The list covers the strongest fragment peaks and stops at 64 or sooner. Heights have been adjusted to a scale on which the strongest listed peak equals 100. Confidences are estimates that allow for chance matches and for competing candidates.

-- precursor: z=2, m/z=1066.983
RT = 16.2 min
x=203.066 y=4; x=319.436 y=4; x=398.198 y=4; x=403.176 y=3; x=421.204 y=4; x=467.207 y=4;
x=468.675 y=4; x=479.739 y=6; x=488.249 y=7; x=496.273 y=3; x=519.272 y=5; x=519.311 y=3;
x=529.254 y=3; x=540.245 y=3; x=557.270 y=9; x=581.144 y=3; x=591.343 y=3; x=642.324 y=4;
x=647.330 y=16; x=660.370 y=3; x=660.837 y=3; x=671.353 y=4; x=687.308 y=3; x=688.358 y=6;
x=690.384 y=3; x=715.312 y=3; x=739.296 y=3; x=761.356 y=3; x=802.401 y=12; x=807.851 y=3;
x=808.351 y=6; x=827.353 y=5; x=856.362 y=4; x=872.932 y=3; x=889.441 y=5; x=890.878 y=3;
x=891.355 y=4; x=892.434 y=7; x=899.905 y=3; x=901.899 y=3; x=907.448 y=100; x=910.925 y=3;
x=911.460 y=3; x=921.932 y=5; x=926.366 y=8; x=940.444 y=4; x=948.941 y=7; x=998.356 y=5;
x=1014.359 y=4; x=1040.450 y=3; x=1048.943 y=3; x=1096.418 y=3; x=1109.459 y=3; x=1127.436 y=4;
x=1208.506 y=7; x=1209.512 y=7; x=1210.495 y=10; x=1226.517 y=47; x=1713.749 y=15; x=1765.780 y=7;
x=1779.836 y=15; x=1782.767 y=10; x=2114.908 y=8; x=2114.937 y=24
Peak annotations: -
Top hit: not identified

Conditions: The sample material stems from Homo sapiens. Cleavage enzyme: trypsin. Fragmentation by CID; spectra measured on timsTOF Pro.